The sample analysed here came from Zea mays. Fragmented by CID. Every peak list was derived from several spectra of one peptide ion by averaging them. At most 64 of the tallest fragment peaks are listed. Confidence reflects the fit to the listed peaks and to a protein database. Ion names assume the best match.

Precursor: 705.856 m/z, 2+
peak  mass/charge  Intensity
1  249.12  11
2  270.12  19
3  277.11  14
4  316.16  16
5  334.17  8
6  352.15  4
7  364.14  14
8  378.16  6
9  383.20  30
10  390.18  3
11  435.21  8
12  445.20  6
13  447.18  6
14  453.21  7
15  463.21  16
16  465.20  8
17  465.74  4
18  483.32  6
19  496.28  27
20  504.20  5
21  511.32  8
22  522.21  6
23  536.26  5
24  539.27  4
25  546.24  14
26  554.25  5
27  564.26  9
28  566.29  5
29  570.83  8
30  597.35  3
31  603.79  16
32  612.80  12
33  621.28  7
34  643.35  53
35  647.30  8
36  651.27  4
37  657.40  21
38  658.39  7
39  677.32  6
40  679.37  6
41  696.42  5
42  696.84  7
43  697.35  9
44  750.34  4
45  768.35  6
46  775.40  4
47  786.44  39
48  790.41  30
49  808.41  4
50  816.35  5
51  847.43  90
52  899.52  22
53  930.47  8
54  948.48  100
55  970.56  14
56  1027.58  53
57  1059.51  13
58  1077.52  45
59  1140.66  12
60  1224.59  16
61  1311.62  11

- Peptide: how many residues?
  13 amino acid residues.

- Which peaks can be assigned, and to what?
  948.48 (y9), 847.43 (y8), 643.35 (y6), 1077.52 (y10), 790.41 (y7), 383.20 (y4), 496.28 (y5), 270.12 (y3), 1224.59 (y11), 463.21 (b4), 316.16 (b3-H2O), 603.79 (y11-H2O++), 364.14 (internal SFE), 277.11 (internal FE), 546.24 (b5-H2O), 1059.51 (y10-H2O), 612.80 (y11++), 249.12 (internal FE-CO), 1311.62 (y12), 697.35 (prec-H2O++ isotope), 564.26 (b5), 465.20 (internal SFET), 647.30 (y12-H2O++), 435.21 (a4), 334.17 (b3), 930.47 (y9-H2O), 696.84 (prec-H2O++), 621.28 (b6), 453.21 (internal TGFF), 768.35 (b7), 445.20 (b4-H2O), 378.16 (internal FET), 536.26 (a5), 539.27 (y10++), 465.74 (y9-H2O++), 352.15 (internal GFF), 750.34 (b7-H2O)

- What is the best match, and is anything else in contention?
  {"VSFETGFFLLGGH": "very strong"}

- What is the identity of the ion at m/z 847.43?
  Ion y8 is the peak at m/z 847.43: the last 8 residues (GFFLLGGH), charge 1+.

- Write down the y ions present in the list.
  y3, y4, y5, y6, y7, y8, y9, y10, y11 and y12.

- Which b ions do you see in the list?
  b3, b4, b5, b6 and b7.